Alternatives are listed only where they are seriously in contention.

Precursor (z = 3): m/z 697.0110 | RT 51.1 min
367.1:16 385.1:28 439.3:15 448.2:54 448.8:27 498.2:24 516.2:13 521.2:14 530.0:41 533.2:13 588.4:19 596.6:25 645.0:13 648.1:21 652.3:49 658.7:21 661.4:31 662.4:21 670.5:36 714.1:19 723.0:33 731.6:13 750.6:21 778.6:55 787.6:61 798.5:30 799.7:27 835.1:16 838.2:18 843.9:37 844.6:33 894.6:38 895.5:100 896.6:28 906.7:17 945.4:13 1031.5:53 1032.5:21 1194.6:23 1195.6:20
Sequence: [+27.9949]-WSTLEEKEYPGAHTATIK [0.70] / WS[+27.9949]TLEEKEYPGAHTATIK [0.15]
The peaks do not settle the modification site.
Assignments under the best match:
367.1 16 ?
385.1 28 b3-H2O+
439.3 15 y9-H2O++ or y12+++
448.2 54 y9++
448.8 27 ?
498.2 24 b4-H2O+
516.2 13 b4+
521.2 14 ?
530.0 41 y10++
533.2 13 ?
588.4 19 ?
596.6 25 ?
645.0 13 ?
648.1 21 ?
652.3 49 ?
658.7 21 y12++
661.4 31 ?
662.4 21 ?
670.5 36 y6+
714.1 19 y13-H2O++
723.0 33 y13++
731.6 13 ?
750.6 21 ?
778.6 55 y14-H2O++ or b13++
787.6 61 y14++
798.5 30 y8+
799.7 27 ?
835.1 16 y15-H2O++
838.2 18 ?
843.9 37 y15++
844.6 33 ?
894.6 38 y16++
895.5 100 y9+
896.6 28 y9+ isotope
906.7 17 b16-H2O++
945.4 13 ?
1031.5 53 b8+
1032.5 21 b8+ isotope
1194.6 23 b9+
1195.6 20 b9+ isotope

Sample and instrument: Species listed for the study: Mus musculus and Rattus norvegicus. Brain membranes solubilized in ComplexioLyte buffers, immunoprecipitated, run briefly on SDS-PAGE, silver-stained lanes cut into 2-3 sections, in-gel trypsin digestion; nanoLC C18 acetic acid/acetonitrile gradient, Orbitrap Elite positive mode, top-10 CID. The sample: method: Orbitrap Elite, nanoLC-MS/MS, CID top-10, positive; genotype: wild type; treatment: affinity purification with anti-GluA1-4 antibody mix. The proteins were cleaved with trypsin. Peptides were fragmented with CID. Fragment m/z values are accurate only to about 0.5.